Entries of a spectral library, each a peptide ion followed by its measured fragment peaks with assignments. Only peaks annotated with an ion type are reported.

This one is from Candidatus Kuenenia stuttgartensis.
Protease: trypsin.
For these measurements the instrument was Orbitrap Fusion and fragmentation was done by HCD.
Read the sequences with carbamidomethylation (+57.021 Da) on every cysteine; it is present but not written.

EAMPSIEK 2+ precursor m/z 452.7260
129.1030 10 y1-H2O
130.0870 5 y1-NH3
147.1136 13 y1
157.0980 4 PS-CO internal
167.0824 7 PS-H2O internal
173.0931 21 a2
173.1294 3 SI-CO internal
183.0775 12 b2-H2O
185.0931 14 PS internal
201.0881 18 b2
201.1246 4 SI internal
215.1402 2 IE-CO internal
243.1351 3 IE internal
258.1461 17 y2-H2O
276.1568 19 y2
280.1670 10 PSI-H2O internal
287.1672 34 y5++
298.1777 10 PSI internal
314.1185 7 b3-H2O
330.1674 2 SIE internal
389.2414 15 y3
427.2207 20 PSIE internal
458.2634 3 y4-H2O
476.2738 27 y4
555.3168 8 y5-H2O
573.3271 100 y5
704.3682 14 y6
775.4062 2 y7
Est. probability: 99%

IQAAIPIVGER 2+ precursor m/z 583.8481
175.1199 4 y1
200.1041 4 QA internal
211.1453 3 IP internal
214.1563 2 a2
225.1246 8 b2-NH3
242.1512 29 b2
256.1668 4 AAI internal
271.1415 7 QAA internal
310.2140 3 PIV internal
313.1886 18 b3
335.6996 2 y6++
356.2310 3 a4
361.1848 2 y3
366.2156 3 b4-H2O
367.1996 4 b4-NH3
384.2260 18 b4
443.2271 2 y4-NH3
460.2537 3 y4
469.3155 2 a5
497.3103 2 b5
518.3036 8 y10-H2O++
653.3648 4 y6-NH3
670.3917 100 y6
783.4761 17 y7
854.5137 27 y8
925.5513 98 y9
1036.5830 6 y10-NH3
1053.6100 3 y10
Est. probability: 99%

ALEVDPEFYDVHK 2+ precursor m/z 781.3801
120.0815 3 immonium F
129.1031 7 y1-H2O
136.0766 6 immonium Y
147.1137 5 y1
157.1345 44 a2
185.1296 54 b2
201.1246 7 EV-CO internal
211.1090 7 EV-H2O internal
227.1040 7 PE internal
229.1195 4 EV internal
237.1360 3 VH internal
243.1353 7 LE internal
266.1626 7 y2-H2O
284.1733 16 y2
286.1775 2 a3
314.1728 42 b3
326.1364 14 EVD-H2O internal
342.1313 3 DPE internal
344.1470 7 EVD internal
374.1729 3 PEF internal
383.2422 9 y3
385.2464 4 a4
413.2416 4 b4
489.2007 2 DPEF internal
498.2697 8 y4
517.7534 21 y8++
528.2693 5 b5
575.2670 5 y9++
652.2649 11 PEFYD internal
661.3344 10 y5
680.3160 3 y11-H2O++
751.3333 7 PEFYDV internal
808.4034 16 y6
937.4462 8 y7
1016.4889 7 y8-H2O
1034.4999 100 y8
1131.5166 4 y9-H2O
1149.5271 36 y9
1248.5956 18 y10
1359.6293 4 y11-H2O
1377.6388 9 y11
Est. probability: 99%

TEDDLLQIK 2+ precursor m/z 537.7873
129.1031 8 y1-H2O
130.0871 5 y1-NH3
147.1138 11 y1
203.1040 90 a2
213.0884 5 b2-H2O
214.1564 2 LQ-CO internal
227.0677 2 ED-H2O internal
229.1198 3 DL internal
231.0629 2 DD internal
231.0990 38 b2
242.1515 9 LQ internal
242.1876 2 y2-H2O
245.0783 2 ED internal
260.1985 15 y2
328.1158 3 b3-H2O
342.0953 2 EDD-H2O internal
342.2045 3 DLL internal
344.1473 24 DDL internal
346.1265 6 b3
355.2361 7 LLQ internal
360.1062 2 EDD internal
370.2472 11 y3-H2O
371.2312 13 y3-NH3
388.2578 17 y3
443.1437 3 b4-H2O
457.2321 18 DDLL internal
461.1543 6 b4
470.2641 3 DLLQ internal
501.3427 27 y4
546.2445 2 a5
556.2285 3 b5-H2O
574.2393 2 b5
614.4276 21 y5
729.4554 21 y6
826.4724 3 y7-H2O
827.4585 2 y7-NH3
844.4830 100 y7
955.5154 6 y8-H2O
973.5265 14 y8
Est. probability: 99%

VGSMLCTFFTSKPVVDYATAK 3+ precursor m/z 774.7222
120.0815 6 immonium F
129.1030 34 a2
147.1137 8 y1
157.0981 24 b2
191.0860 8 SM-CO internal
197.1299 5 PV internal
216.1355 14 a3
218.1512 12 y2
219.0810 10 SM internal
226.1199 14 b3-H2O
244.1305 30 b3
258.0921 16 GSM-H2O internal
262.0869 7 CT internal
276.1026 9 GSM internal
319.1993 14 y3
357.1611 9 b4-H2O
375.1714 8 b4
389.1873 11 GSML internal
390.2365 9 y4
391.1460 6 CTF-H2O internal
409.1560 10 CTF internal
411.2259 5 PVVD internal
482.2630 9 y9++
553.3011 23 y5
640.3516 6 y12++
668.3288 11 y6
713.8854 11 y13++
767.3978 15 y7
787.4213 9 y14++
837.9445 23 y15++
866.4674 9 y8
908.9552 6 y16-H2O++
917.9608 67 y16++
945.5082 7 y9-H2O
963.5195 100 y9
974.5029 36 y17++
1040.0228 9 y18++
1083.5391 8 y19++
1084.0397 12 y19++ isotope
1091.6157 11 y10
1103.5446 7 y20-NH3++
1112.0498 26 y20++
1178.6475 19 y11
1279.6952 22 y12
1426.7637 14 y13
1573.8315 5 y14
Est. probability: 99%